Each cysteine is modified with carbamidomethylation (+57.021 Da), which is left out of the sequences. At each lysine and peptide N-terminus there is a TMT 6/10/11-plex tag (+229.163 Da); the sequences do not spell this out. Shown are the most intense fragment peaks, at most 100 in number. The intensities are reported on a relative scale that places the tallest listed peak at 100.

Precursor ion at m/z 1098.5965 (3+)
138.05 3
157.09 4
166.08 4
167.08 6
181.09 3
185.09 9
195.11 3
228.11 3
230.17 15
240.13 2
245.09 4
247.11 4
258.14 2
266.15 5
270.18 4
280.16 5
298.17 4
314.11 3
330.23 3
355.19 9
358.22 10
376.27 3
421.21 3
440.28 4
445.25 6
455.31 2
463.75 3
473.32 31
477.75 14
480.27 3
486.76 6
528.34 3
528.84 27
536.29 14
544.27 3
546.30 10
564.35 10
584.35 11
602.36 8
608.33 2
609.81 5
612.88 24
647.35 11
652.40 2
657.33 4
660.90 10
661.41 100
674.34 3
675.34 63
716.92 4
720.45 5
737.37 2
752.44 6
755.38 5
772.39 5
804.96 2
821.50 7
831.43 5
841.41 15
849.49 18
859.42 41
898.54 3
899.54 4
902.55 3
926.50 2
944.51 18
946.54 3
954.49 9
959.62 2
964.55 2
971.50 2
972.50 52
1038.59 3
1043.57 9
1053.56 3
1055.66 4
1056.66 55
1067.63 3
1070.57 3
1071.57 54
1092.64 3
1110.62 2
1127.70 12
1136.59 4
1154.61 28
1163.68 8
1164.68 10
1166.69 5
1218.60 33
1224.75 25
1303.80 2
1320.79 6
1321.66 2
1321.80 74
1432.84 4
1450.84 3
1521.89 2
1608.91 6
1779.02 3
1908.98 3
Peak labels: PS-28 internal at 157.09; PS-18 internal at 167.08; PS internal at 185.09; PP internal at 195.11; cleaved tag at 230.17; SIG-18 internal at 240.13; M(+15.99)P internal at 245.09; VM(+15.99) internal at 247.11; SIG internal at 258.14; PPA internal at 266.15; PSI-18 internal at 280.16; PSI internal at 298.17; a1 at 330.23; PSIG internal at 355.19; b1 at 358.22; y1 at 376.27; b2 at 445.25; y2-18 at 455.31; y2 at 473.32; y5^2 at 528.84; PSIVM(+15.99) internal at 544.27; b3 at 546.30; y6^2 at 564.35; y3-18 at 584.35; y3 at 602.36; y7^2 at 612.88; a4 at 647.35; y8-18^2 at 652.40; b4-18 at 657.33; y8^2 at 661.41; b4 at 675.34; y9-18^2 at 716.92; PPAPK internal at 720.45; y10-18^2 at 752.44; b5 at 772.39; y11^2 at 804.96; a6 at 831.43; b6-18 at 841.41; PPAPKE internal at 849.49; b6 at 859.42; a7 at 944.51; y14^2 at 946.54; b7-18 at 954.49; y4 at 959.62; b7 at 972.50; y16^2 at 1038.59; a8 at 1043.57; b8-18 at 1053.56; y5 at 1056.66; b8 at 1071.57; y6 at 1127.70; b9-64 at 1154.61; b9 at 1218.60; y7 at 1224.75; y8-18 at 1303.80; y8 at 1321.80; y9-18 at 1432.84; y9 at 1450.84; y10 at 1521.89; y11 at 1608.91; y13 at 1779.02; b17-64 at 1908.98
Best match: QSTEPSIVM(+15.99)PSIGLSAEPPAPKEPK (99%)
Modifications: oxidation on M9
Source protein: Microtubule-associated protein 2 (Map2, P20357)
Organism: Mus musculus

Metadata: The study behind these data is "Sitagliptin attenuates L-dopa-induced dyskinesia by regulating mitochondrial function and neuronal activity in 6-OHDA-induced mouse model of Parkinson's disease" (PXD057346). Species sampled: Mus musculus. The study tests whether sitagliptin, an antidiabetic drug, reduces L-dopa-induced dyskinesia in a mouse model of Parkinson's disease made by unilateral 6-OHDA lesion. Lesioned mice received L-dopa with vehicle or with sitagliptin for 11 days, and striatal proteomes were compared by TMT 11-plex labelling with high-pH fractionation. Protein digestion was performed with trypsin. Run on Orbitrap Exploris 240, fragmented with HCD.